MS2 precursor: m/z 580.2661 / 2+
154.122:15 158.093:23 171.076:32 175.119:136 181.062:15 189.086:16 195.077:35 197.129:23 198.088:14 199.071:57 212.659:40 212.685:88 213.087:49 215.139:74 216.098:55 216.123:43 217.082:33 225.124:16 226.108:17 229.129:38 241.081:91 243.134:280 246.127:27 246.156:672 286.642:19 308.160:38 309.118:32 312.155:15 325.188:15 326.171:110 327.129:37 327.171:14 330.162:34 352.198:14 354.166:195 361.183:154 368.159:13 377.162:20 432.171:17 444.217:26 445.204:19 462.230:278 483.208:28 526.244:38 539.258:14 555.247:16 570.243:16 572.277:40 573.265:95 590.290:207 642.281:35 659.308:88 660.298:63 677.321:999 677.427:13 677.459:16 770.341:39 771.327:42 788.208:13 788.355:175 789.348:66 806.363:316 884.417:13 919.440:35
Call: [Gln->pyro-Glu]-QELESQTDAR [99%]
Elemental formula: C46H74N14O21 | Error: +2.0 ppm | Share of listed intensity explained: 84% | Protein match: Proline dehydrogenase (CHLRE_01g036850v5, A0A2K3E796) | Protein positions: 322-331 | Protein's organism: Chlamydomonas reinhardtii
Peak labels: 677.32 is y6 | 246.16 is y2 | 806.36 is y7 | 243.13 is internal EL | 462.23 is y4 | 590.29 is y5 | 354.17 is b3 | 788.36 is y7-H2O | 361.18 is y3 | 175.12 is y1 | 326.17 is a3 | 573.27 is y5-NH3 | 241.08 is b2 | 659.31 is y6-H2O | 215.14 is internal EL-CO | 660.30 is y6-NH3 | 199.07 is internal ES-H2O | 216.10 is internal SQ | 213.09 is a2 | 572.28 is y5-H2O | 229.13 is y2-NH3 | 919.44 is y8 | 330.16 is y6-H2O²⁺ | 217.08 is internal ES | 483.21 is b4 | 444.22 is y4-H2O | 158.09 is y1-NH3 | 286.64 is y5-H2O²⁺ | 445.20 is y4-NH3 | 432.17 is internal SQTD | 225.12 is internal EL-H2O | 570.24 is b5 | 189.09 is internal ES-CO | 198.09 is internal SQ-H2O

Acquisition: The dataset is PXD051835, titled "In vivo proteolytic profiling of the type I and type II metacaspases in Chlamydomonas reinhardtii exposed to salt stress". Sample organism: Chlamydomonas reinhardtii. The study maps in vivo protease substrates of the two metacaspases (type I and type II) of the green alga Chlamydomonas reinhardtii under standard conditions and salt stress. Wild type and each metacaspase mutant were differentially labelled at protein N-termini, mixed 1:1, and N-terminal peptides enriched, giving four mixed samples (two mutants by two conditions). Proteolytic enzyme: trypsin. Fragmentation was carried out by HCD, with Q Exactive HF as the instrument.